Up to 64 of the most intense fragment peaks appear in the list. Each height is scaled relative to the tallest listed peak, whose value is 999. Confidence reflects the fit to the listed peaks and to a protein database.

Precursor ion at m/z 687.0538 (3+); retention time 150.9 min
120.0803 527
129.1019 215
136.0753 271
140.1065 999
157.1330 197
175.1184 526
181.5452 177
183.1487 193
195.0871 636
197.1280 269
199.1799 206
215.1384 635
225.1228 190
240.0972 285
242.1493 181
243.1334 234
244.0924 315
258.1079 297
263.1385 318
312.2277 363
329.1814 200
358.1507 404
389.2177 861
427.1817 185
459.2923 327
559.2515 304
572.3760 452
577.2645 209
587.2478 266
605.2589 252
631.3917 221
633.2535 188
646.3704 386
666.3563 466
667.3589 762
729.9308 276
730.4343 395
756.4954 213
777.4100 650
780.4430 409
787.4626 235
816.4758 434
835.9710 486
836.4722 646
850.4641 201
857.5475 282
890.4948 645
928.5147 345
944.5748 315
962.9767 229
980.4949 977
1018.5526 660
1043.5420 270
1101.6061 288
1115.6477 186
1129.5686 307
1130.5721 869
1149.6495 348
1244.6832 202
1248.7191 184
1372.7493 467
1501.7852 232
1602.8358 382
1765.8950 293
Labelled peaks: 850.4641 -> y6, 1149.6495 -> y9 +SVI, 1248.7191 -> y10 +V, 729.9308 -> y12++ +PI, 835.9710 -> y14++ +PD, 389.2177 -> b3 +FGK[+56.0262], 129.1019 -> y1-H2O, 120.0803 -> imm F, 730.4343 -> y12++ iso1, 836.4722 -> y14++ iso1
Match: FGK[+56.0262]PDPIVSVIFKDEK[+56.0262]K
ID confidence: long shot
Other contenders: FGK[+56.0262]PDPIVSVIFK[+56.0262]DEKK (long shot)
The doubt is over which residue is modified.
Observed mass: 2058.140 Da

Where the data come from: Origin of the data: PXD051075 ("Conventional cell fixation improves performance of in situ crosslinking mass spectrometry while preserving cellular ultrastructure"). Species in the dataset: Escherichia coli and Homo sapiens. Conditions of this sample: strain: A549; material: cells; treatment: 4% formaldehyde fixation; dose: 1 mM labeling reagent; time: 30 min labeling; medium: Ham's F-12K with 10% FBS. Proteins were subjected to digestion with trypsin. Measured on Orbitrap Eclipse (HCD).